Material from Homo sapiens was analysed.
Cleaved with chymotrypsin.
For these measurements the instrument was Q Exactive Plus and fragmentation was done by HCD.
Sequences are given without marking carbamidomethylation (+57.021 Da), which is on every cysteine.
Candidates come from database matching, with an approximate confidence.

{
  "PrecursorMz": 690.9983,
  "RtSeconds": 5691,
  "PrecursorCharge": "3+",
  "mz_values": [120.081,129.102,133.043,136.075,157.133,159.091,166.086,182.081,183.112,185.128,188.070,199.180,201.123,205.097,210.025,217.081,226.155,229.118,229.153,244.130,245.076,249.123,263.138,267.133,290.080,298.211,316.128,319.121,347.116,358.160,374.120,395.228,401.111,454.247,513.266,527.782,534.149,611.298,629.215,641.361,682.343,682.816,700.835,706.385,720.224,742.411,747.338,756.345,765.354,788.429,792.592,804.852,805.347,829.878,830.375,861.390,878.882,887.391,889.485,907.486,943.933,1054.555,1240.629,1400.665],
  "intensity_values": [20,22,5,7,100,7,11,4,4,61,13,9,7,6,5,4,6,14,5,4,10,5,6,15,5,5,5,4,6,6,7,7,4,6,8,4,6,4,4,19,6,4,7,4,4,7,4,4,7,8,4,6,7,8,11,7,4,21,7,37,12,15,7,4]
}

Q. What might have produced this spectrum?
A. ALLDEECWFPKATDKTF
Match probability: 99%
Close rivals: none found

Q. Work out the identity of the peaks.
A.
mz,ion
157.133,a2
185.128,b2
907.486,y8
887.391,y14++
120.081,immonium F
641.361,internal-PKATDK
267.133,y2
1054.555,y9
229.118,internal-LD
943.933,y15++
166.086,y1
830.375,b14-NH3++
245.076,internal-DE
829.878,y13++
513.266,internal-PKATD
700.835,y11++
765.354,y12++
201.123,internal-LD-CO
374.120,internal-DEE
1240.629,y10
159.091,immonium W
395.228,y3
534.149,internal-DEEC
226.155,internal-PK
454.247,y8++
347.116,internal-CW
682.343,y6
358.160,internal-LDE
290.080,internal-EC
133.043,immonium C(cam)
298.211,b3
249.123,y2-H2O
611.298,y5
1400.665,y11
244.130,internal-DK
217.081,internal-TD
319.121,internal-CW-CO
527.782,y9++
756.345,y12-H2O++
878.882,y14-NH3++

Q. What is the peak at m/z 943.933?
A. Ion y15++ is the peak at m/z 943.933: the last 15 residues (LDEECWFPKATDKTF), charge 2+.

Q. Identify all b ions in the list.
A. b2 and b3.